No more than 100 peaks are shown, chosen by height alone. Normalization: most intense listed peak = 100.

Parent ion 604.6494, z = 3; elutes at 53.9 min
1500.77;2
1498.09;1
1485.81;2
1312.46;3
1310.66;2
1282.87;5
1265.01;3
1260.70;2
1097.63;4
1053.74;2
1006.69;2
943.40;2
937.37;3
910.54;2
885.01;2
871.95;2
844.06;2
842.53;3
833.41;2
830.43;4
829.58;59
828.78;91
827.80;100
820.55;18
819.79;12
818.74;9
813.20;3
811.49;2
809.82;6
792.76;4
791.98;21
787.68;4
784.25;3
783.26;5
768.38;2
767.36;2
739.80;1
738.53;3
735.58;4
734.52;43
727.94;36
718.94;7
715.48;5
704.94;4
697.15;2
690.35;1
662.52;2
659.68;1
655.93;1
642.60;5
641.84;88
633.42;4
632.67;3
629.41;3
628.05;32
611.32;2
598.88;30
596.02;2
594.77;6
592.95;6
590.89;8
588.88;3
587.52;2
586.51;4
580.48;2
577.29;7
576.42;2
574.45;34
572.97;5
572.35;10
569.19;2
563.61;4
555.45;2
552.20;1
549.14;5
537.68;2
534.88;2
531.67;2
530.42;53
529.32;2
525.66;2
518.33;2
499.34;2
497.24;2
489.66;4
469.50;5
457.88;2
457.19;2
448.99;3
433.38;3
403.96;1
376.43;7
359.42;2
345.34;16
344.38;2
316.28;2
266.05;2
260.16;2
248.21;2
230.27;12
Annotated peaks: b1+ (345.34), y1+ (376.43), y2+ (433.38), y7++ (469.50), y3+ (530.42), a4+ (574.45), p-H2O+++ (598.88), b10++ (641.84), y10++ (662.52), b5+ (715.48), b12++ (718.94), y12++ (734.52), y5+ (738.53), y8+ (1097.63), b10+ (1282.87)
Candidate: (tmt)-DGSLIC(cam)QAGEPGK(tmt) and a sodium ion in place of a proton (+21.982 Da), position not fixed by the fragments, 0.90
Species: Mus musculus
Precursor neutral mass: 1810.926 Da

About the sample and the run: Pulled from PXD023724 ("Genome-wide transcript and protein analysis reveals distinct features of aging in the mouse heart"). The sample analysed here came from Mus musculus. The sample: strain: Diversity Outbred; material: heart; mixed in run: 10 mice of ages 6, 12 and 18 months, both sexes. Enzyme used for proteolysis: trypsin. Instrument: Orbitrap Fusion, CID. Fragments were measured at unit resolution, so match them within 0.5 m/z.